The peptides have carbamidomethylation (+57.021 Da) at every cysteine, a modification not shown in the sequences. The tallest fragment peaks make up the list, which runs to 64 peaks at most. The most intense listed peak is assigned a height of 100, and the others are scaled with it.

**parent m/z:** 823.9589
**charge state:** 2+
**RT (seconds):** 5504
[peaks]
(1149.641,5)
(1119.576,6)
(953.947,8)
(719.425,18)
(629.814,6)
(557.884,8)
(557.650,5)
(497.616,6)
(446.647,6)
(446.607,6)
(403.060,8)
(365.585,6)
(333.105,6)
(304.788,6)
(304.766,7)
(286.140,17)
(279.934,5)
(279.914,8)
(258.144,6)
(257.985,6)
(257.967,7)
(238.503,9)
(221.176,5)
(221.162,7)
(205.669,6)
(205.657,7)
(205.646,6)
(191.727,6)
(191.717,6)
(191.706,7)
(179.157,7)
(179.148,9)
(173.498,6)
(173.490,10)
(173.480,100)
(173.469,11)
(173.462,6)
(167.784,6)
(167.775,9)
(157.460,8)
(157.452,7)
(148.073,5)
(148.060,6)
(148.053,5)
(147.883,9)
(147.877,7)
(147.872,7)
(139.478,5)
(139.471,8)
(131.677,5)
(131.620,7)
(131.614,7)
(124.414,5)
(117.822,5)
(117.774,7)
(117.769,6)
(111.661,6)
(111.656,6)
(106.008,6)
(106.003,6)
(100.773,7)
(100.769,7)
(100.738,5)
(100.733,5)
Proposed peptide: DGLVIDTTIPHLGPAK (60%)
Neutral mass: 1645.903 Da
What each peak is:
258.14 a3
286.14 b3
719.43 y7
1149.64 y11

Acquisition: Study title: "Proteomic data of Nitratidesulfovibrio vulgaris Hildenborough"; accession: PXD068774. The sample comes from Nitratidesulfovibrio vulgaris str. Hildenborough. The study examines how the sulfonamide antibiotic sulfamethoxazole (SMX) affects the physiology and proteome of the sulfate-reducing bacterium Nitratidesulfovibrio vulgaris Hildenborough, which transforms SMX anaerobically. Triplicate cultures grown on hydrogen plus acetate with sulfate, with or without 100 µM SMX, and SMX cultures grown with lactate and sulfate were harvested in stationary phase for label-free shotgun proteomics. Recorded for this sample: strain: Hildenborough DSM 644; material: whole cell pellet; treatment: no sulfamethoxazole; dose: 0 µM; medium: hydrogen, acetate, sulfate; time: day 31, late stationary phase; extract: tryptic digest of crude extract. Proteolysis was carried out with trypsin. Peptides were fragmented with HCD and the spectra were recorded on Orbitrap Fusion.